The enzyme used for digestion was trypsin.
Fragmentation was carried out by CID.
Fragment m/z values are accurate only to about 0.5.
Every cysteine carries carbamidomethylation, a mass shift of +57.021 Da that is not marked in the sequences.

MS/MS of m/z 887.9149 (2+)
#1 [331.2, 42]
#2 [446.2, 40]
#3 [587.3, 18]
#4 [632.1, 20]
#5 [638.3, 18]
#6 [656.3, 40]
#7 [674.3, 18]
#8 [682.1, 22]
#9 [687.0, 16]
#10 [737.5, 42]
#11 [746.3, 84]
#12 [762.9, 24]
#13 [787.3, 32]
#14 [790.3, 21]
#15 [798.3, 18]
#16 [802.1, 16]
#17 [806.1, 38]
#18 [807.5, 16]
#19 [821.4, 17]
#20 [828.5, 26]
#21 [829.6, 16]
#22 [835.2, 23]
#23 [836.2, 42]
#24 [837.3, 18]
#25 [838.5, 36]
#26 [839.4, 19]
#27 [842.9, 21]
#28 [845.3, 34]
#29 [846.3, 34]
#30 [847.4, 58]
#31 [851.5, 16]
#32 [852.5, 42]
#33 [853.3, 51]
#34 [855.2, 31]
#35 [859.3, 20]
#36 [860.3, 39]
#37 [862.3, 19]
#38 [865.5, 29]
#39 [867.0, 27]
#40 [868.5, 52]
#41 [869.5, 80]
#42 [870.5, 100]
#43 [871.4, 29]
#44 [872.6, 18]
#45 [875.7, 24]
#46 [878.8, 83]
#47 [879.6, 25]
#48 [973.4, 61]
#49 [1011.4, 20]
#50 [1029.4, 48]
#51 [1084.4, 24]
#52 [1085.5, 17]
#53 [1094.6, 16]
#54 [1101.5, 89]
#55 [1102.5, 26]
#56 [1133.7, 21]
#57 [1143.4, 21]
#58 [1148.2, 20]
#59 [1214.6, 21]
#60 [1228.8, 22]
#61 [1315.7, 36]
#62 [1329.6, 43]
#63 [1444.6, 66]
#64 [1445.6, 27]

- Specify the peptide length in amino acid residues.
  A total of 16 residues.

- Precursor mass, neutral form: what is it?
  In daltons, 1773.815, from (m/z − 1.00728) × 2.

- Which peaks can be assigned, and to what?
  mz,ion
331.2,y(3)+
446.2,y(4)+
656.3,b(7)-H2O+
674.3,b(7)+
746.3,y(6)+
828.5,y(7)-NH3+
829.6,y(7)-NH3+ M+1
845.3,y(7)+
878.8,p-H2O++
973.4,y(8)+
1011.4,b(10)-H2O+
1029.4,b(10)+
1084.4,y(9)-NH3+
1085.5,y(9)-NH3+ M+1
1101.5,y(9)+
1102.5,y(9)+ M+1
1143.4,b(11)+
1214.6,y(10)+
1315.7,y(11)+
1329.6,b(12)+
1444.6,b(13)+
1445.6,b(13)+ M+1

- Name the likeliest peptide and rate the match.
    GSEDATIQQVNWDPSK, near certain

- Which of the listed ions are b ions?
  b7, b10, b11, b12 and b13.

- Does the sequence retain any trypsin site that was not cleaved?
  None.